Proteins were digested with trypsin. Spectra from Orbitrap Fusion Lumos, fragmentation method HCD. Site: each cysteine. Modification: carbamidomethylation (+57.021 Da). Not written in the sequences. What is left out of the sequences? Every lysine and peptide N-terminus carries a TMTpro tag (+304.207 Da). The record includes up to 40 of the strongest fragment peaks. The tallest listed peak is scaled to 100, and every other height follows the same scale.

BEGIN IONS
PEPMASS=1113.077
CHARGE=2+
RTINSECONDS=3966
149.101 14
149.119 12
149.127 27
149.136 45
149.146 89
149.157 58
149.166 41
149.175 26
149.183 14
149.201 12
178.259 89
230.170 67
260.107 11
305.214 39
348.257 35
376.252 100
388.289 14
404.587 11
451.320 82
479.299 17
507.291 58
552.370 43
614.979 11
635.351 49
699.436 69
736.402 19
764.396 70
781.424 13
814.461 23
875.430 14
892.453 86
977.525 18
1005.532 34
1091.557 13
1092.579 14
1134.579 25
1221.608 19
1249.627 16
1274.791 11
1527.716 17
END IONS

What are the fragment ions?
internal MQ at 260.107, whole tag at 305.214, a1 at 348.257, b1 at 376.252, y1 at 451.320, a2 at 479.299, b2 at 507.291, y2 at 552.370, b3 at 635.351, y3 at 699.436, a4 at 736.402, b4 at 764.396, y4 at 814.461, b5-NH3 at 875.430, b5 at 892.453, y5 at 977.525, b6 at 1005.532, b7 at 1134.579

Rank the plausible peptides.
AMQEQLENYDFTK
Probability: 0.99
Competing matches: none

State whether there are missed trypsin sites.
No missed cleavages.

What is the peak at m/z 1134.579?
m/z 1134.579: b7, the first 7 residues (AMQEQLE), charge 1+.

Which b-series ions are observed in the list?
b1, b2, b3, b4, b5, b6 and b7.

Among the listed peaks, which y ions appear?
y1, y2, y3, y4 and y5.